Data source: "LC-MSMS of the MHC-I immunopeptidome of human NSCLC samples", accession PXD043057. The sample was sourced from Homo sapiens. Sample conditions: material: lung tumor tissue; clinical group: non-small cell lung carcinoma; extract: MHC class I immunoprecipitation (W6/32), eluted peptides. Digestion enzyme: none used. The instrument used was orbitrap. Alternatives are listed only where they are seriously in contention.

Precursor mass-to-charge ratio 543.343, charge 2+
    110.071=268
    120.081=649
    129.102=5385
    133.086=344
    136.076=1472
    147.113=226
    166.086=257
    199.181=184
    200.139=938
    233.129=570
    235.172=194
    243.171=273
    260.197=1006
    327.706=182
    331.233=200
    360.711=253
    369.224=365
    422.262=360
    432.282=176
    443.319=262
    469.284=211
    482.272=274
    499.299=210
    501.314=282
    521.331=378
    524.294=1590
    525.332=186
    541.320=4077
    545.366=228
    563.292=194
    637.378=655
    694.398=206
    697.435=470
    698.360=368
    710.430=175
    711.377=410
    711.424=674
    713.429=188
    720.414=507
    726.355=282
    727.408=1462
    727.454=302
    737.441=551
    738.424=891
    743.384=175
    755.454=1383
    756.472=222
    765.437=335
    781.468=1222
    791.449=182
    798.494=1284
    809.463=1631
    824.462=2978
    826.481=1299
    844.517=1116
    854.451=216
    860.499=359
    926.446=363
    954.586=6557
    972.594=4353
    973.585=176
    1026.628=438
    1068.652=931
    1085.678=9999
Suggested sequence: RRIDITAKL (confident)
Modifications: none; Chemical formula: C47H88N16O13; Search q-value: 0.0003; Precursor neutral mass: 1084.671 Da; Order taken from the database: R1-D4
Matched peaks:
    110.071=268 none
    120.081=649 none
    129.102=5385 none
    133.086=344 none
    136.076=1472 none
    147.113=226 none
    166.086=257 none
    199.181=184 none
    200.139=938 none
    233.129=570 none
    235.172=194 none
    243.171=273 y2-NH3
    260.197=1006 y2
    327.706=182 b5²⁺
    331.233=200 y3
    360.711=253 none
    369.224=365 b6-H2O²⁺
    422.262=360 none
    432.282=176 y4
    443.319=262 none
    469.284=211 b8-NH3²⁺
    482.272=274 none
    499.299=210 none
    501.314=282 none
    521.331=378 none
    524.294=1590 b4-NH3
    525.332=186 none
    541.320=4077 b4
    545.366=228 y5
    563.292=194 none
    637.378=655 b5-NH3
    694.398=206 none
    697.435=470 none
    698.360=368 none
    710.430=175 none
    711.377=410 none
    711.424=674 none
    713.429=188 none
    720.414=507 none
    726.355=282 none
    727.408=1462 none
    727.454=302 a6
    737.441=551 b6-H2O
    738.424=891 b6-NH3
    743.384=175 none
    755.454=1383 b6
    756.472=222 none
    765.437=335 none
    781.468=1222 none
    791.449=182 none
    798.494=1284 a7
    809.463=1631 b7-NH3
    824.462=2978 none
    826.481=1299 b7
    844.517=1116 none
    854.451=216 none
    860.499=359 none
    926.446=363 none
    954.586=6557 b8
    972.594=4353 none
    973.585=176 none
    1026.628=438 none
    1068.652=931 none
    1085.678=9999 parent